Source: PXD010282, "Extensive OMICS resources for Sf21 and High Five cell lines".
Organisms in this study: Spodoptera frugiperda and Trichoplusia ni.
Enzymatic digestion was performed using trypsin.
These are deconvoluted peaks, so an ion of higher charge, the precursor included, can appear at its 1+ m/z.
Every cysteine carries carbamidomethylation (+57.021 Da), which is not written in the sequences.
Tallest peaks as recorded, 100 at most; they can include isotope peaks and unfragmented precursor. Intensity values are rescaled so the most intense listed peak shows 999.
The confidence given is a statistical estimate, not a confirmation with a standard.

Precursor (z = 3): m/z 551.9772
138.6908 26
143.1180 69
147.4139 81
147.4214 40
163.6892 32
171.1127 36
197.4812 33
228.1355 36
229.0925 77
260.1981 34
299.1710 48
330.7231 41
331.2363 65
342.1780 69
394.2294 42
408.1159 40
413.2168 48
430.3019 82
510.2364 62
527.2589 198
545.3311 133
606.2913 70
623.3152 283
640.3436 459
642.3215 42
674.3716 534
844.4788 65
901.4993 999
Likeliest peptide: NNLANLLGGIEDVALK
Estimated confidence: confident
Alternative assignments: none found
Calculated monoisotopic mass: 1652.9097 Da
Precursor mass error: +0.0 ppm
Bonds covered: 13 of 15
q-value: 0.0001
Source protein: Eukaryotic translation initiation factor 3 subunit K (LOC113497375, A0A7E5VWI8)
Species: Trichoplusia ni
Observed mass: 1652.910 Da
Order not fixed by the main ion series: L15-K16
Assignments: 260.1981 = y2 +LK, 331.2363 = y3 +A, 430.3019 = y4 +V, 545.3311 = y5 +D, 674.3716 = y6 +E, 394.2294 = y7 2+ +I, 844.4788 = y8 +G, 901.4993 = y9 +G, 229.0925 = b2 +NN, 342.1780 = b3 +L, 413.2168 = b4 +A, 527.2589 = b5 +N, 640.3436 = b6 +L, 510.2364 = b5-NH3, 623.3152 = b6-NH3, 143.1180 = int. LG-CO, 171.1127 = int. LG, 228.1355 = int. NL, 299.1710 = int. NLA